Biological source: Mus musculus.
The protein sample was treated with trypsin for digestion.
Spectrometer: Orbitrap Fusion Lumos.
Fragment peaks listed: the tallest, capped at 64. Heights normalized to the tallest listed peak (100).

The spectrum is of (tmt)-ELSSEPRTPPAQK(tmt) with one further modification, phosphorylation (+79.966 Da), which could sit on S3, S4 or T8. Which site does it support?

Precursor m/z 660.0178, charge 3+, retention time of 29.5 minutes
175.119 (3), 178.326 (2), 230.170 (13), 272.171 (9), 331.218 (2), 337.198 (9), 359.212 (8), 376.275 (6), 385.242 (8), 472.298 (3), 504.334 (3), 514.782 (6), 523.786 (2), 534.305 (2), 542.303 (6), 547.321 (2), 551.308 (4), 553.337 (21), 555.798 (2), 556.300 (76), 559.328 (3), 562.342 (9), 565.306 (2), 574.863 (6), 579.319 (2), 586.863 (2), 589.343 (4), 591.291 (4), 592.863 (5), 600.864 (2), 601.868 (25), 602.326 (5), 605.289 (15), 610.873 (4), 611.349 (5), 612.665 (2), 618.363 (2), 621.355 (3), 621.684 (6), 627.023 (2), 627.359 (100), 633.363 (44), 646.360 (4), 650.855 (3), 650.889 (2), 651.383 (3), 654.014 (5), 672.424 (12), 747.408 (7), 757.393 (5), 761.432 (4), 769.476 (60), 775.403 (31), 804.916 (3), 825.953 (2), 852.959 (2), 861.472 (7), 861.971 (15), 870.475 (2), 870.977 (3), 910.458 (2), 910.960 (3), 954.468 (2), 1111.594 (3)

Modification at T8 explains b7^2 at 514.782, y8^2 at 602.326 and b5 at 775.403; modification at S4 does not. The site that agrees with b7^2 at 514.782, y8^2 at 602.326 and b5 at 775.403 is T8 and not S3. Site assignment: T8 ((tmt)-ELSSEPRT(ph)PPAQK(tmt)).

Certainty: 99%
What each peak is: precursor-H3PO4^3 at 627.36; b8-H3PO4^2 at 556.30; y5 at 769.48; b5 at 775.40; y8-H3PO4^2 at 553.34; b8^2 at 605.29; intact tag at 230.17; y4 at 672.42; y5^2 at 385.24; b1 at 359.21; a5 at 747.41; b7^2 at 514.78; y1 at 376.28; y8^2 at 602.33; b5-H2O at 757.39; precursor-H2O^3 at 654.01; y12-H3PO4^2 at 761.43; b4 at 646.36; y2 at 504.33; b3 at 559.33; b8-H3PO4 at 1111.59; b2 at 472.30; a1 at 331.22; a4 at 618.36